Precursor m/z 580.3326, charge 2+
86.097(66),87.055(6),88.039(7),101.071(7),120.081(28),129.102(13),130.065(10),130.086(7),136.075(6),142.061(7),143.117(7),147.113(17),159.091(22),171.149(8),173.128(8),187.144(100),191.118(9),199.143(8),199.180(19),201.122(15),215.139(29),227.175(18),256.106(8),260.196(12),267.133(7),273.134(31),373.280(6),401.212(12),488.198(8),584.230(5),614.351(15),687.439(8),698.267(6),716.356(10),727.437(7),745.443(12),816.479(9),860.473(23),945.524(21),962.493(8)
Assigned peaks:
147.113 y1 +K
260.196 y2 +L
687.439 y6
816.479 y7 +E
945.524 y8 +E
215.139 b2 +TL
129.102 y1-18
130.086 y1-17
187.144 a2
173.128 TV-28 internal
201.122 TV internal
86.097 imm. L/I
87.055 imm. N
Proposed sequence: TLEELNTVLK
Confidence: 0.99
PTMs: none
Elemental formula: C51H90N12O18
Share of listed intensity explained: 50%
Protein match: Lactoperoxidase (LPO, P22079)
Protein positions: 580-589
Taxon: Homo sapiens
Observed mass: 1158.651 Da

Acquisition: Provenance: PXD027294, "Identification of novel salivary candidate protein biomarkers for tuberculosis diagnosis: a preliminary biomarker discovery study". This one is from Homo sapiens. Sample conditions: material: saliva. Proteins were cut into peptides with trypsin. Fragmentation was carried out by HCD, with Q Exactive as the instrument.